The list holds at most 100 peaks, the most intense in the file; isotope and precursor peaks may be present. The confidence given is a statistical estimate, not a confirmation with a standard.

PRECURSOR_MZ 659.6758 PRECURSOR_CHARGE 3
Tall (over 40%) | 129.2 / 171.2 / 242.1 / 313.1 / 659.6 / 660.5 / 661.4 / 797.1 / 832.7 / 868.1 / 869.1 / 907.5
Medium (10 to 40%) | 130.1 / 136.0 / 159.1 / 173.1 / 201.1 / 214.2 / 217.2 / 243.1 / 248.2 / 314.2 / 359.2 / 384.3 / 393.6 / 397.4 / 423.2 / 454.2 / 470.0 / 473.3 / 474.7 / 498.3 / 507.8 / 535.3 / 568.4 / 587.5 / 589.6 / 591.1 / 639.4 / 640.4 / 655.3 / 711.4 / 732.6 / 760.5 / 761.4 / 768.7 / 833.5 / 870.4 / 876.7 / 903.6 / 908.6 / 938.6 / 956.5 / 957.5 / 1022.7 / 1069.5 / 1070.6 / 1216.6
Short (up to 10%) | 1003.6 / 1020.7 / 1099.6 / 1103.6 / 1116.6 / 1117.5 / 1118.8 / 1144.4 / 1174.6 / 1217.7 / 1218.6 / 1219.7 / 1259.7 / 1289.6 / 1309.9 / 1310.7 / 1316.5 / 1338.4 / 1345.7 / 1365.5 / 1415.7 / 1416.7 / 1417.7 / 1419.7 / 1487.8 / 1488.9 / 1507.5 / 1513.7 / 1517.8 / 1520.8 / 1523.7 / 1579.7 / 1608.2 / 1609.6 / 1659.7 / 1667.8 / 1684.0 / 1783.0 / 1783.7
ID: [Carbamyl]-GAAAAEADRTLFVGNLETK, probability 80%
Marked peaks:
129.2 → y1-H2O
248.2 → y2
359.2 → y3-H2O
454.2 → y8 2+
473.3 → y4-NH3
639.4 → y11 2+
732.6 → y13 2+
760.5 → y7
797.1 → y14 2+
832.7 → y15 2+
868.1 → y16 2+
903.6 → y17 2+
907.5 → y8
908.6 → y8 isotope
1003.6 → y9-NH3
1020.7 → y9
1103.6 → y10-H2O
1259.7 → y11-H2O
1316.5 → b13
1345.7 → a14
1487.8 → b15
1488.9 → b15 isotope

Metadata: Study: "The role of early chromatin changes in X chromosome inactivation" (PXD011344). Sample from Mus musculus. Sample conditions: strain: TX1072 female embryonic stem cell line or derived clone; material: embryonic stem cell nuclear extract; extract: anti-FLAG immunoprecipitation, on-bead digest. Cleaved with trypsin. Spectra from Orbitrap Fusion, fragmentation method HCD. Fragment tolerance: 0.5 m/z.